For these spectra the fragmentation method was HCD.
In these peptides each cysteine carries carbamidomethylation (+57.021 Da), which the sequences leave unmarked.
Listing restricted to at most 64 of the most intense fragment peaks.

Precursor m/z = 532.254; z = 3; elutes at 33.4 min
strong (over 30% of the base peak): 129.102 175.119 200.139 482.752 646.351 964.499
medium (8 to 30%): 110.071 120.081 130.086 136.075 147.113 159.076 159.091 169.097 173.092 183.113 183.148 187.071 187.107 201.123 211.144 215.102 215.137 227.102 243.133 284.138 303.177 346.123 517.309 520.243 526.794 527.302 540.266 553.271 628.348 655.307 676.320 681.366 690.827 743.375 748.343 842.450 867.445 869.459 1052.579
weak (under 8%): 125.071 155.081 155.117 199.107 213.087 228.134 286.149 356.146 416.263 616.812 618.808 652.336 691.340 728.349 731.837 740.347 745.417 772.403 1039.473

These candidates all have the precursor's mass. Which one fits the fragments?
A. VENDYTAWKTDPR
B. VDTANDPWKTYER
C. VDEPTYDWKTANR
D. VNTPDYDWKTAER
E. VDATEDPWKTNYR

The answer is E. Matched fragment ions of the b and y series: 2 for A, 4 for B, 4 for C, 2 for D and 11 for E.

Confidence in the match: 0.99
Fragment assignments:
* 136.075 = immonium Y
* 159.091 = immonium W
* 175.119 = y1
* 187.107 = a2
* 215.102 = b2
* 346.123 = int. TED
* 482.752 = y7^2
* 540.266 = y8^2
* 553.271 = y4
* 655.307 = y10^2
* 681.366 = y5
* 690.827 = y11^2
* 748.343 = y12^2
* 867.445 = y6
* 964.499 = y7